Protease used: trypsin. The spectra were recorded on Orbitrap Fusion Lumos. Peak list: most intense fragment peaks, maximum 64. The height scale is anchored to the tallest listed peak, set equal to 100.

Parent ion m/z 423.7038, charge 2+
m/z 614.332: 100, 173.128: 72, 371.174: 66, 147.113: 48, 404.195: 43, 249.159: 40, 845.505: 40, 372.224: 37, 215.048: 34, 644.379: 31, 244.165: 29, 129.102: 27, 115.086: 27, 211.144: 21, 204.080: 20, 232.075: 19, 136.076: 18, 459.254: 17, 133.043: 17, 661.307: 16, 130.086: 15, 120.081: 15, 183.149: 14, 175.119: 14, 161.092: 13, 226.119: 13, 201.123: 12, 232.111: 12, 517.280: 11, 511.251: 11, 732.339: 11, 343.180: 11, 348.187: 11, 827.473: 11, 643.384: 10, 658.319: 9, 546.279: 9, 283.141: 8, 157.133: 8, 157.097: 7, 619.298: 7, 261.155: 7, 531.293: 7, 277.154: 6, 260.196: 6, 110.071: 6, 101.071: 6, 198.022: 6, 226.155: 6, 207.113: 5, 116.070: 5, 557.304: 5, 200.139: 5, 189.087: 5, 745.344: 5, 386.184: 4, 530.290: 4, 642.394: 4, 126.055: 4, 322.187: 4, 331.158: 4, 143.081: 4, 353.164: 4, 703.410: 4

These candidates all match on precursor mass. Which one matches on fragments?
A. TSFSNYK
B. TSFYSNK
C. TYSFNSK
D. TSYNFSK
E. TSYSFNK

The answer is TSFYSNK, option B. Counting the matched b and y ions gives 5 for A, 7 for B, 3 for C, 4 for D and 5 for E.

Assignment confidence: confident
Labelled peaks:
147.11,y1 +K
261.16,y2 +N
348.19,y3 +S
511.25,y4 +Y
658.32,y5 +F
745.34,y6 +S
189.09,b2 +TS
129.10,y1-H2O
130.09,y1-NH3
331.16,y3-NH3
161.09,a2
120.08,Imm-F
136.08,Imm-Y